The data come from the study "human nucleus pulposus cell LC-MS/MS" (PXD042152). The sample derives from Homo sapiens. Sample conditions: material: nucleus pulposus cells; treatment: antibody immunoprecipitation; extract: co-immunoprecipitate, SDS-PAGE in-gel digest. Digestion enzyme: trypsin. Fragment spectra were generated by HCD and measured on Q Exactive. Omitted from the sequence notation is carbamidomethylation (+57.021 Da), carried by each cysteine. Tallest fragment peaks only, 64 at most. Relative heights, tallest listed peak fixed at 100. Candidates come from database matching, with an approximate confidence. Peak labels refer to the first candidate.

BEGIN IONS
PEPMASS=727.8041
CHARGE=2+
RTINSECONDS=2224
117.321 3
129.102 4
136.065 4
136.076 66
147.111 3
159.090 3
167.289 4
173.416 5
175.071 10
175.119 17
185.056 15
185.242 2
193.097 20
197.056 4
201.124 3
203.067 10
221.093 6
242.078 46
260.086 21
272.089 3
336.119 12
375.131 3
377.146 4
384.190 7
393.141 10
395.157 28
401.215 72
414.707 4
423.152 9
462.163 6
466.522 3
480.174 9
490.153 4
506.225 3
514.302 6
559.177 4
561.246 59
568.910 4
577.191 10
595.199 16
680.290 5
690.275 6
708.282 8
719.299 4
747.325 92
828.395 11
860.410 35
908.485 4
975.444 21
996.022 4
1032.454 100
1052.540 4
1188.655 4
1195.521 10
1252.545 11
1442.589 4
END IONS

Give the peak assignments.
175.119	y1
401.215	y3
561.246	y4
747.325	y5
860.410	y6
975.444	y7
1032.454	y8
1195.521	y9
1252.545	y10
203.067	b2
260.086	b3
423.152	b4
480.174	b5
595.199	b6
708.282	b7
384.190	y3-NH3
185.056	b2-H2O
242.078	b3-H2O
462.163	b5-H2O
577.191	b6-H2O
690.275	b7-H2O
175.071	a2
395.157	a4
680.290	a7
719.299	parent-NH3^2
193.097	internal GY-CO
221.093	internal GY
336.119	internal YGD
393.141	internal GYGD
136.076	Y immonium
159.090	W immonium

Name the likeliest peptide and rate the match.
{"DSGYGDIWCPER": "99%"}

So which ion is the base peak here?
For m/z 1032.454, the assignment is y8: the last 8 residues (GDIWCPER), charge 1+.

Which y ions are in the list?
y1, y3, y4, y5, y6, y7, y8, y9 and y10.

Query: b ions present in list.
b2, b3, b4, b5, b6 and b7.